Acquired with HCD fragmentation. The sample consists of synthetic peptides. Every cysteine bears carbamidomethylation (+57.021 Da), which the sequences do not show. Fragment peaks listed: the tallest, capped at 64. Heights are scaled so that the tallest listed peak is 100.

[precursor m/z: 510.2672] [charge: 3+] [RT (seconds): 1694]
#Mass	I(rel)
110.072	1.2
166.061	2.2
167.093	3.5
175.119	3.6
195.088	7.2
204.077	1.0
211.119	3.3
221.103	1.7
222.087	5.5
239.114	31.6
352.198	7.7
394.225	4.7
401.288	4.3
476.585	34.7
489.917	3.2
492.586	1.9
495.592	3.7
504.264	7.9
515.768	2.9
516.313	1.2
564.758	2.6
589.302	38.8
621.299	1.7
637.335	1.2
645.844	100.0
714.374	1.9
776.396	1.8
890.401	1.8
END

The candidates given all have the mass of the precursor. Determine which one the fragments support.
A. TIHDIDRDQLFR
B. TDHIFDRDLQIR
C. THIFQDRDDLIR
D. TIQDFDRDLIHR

The answer is C. How many b and y ions match? 4 for A, 3 for B, 12 for C and 2 for D.

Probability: 0.99
Peak identities: 110.072 [imm(H)]; 175.119 [y1]; 211.119 [a2]; 221.103 [b2-18]; 239.114 [b2]; 352.198 [b3]; 394.225 [y6^2+]; 401.288 [y3]; 476.585 [y11^3+]; 504.264 [parent-18^3+]; 515.768 [y8^2+]; 516.313 [y4]; 564.758 [b9^2+]; 589.302 [y9^2+]; 621.299 [b10^2+]; 637.335 [y10-17^2+]; 645.844 [y10^2+]; 714.374 [y11^2+]